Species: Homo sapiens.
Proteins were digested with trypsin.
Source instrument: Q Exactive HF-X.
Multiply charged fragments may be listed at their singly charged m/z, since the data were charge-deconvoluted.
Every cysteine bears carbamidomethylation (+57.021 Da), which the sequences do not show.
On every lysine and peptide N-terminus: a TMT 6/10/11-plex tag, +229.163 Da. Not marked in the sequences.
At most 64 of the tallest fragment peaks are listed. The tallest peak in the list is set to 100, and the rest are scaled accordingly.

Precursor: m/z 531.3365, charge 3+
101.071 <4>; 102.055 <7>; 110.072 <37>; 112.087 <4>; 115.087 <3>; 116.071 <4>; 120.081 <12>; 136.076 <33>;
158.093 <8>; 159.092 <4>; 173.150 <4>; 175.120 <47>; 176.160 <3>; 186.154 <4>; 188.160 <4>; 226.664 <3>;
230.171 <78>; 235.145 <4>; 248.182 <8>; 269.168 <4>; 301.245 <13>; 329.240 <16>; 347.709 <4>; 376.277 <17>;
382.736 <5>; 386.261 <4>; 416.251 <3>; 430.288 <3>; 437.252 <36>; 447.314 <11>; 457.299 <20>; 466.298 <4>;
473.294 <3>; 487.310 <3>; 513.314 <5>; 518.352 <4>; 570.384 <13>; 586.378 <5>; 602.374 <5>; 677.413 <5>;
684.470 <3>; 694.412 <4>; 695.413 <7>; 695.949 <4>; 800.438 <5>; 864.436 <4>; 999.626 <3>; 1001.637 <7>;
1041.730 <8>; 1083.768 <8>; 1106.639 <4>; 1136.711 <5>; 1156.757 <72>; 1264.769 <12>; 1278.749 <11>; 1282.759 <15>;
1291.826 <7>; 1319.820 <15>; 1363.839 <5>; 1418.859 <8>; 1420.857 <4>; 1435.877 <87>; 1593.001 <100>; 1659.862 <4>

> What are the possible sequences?
VQILKDYVR
Confidence: confident

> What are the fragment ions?
imm(Q) (101.07); imm(R-NH3) (112.09); imm(Y) (136.08); y1-NH3 (158.09); y1 (175.12); tag ion (230.17); a1 (301.25); b1 (329.24); y3 (437.25); b2 (457.30); b3 (570.38); internal LKD (586.38)

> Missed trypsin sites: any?
1, namely after K5.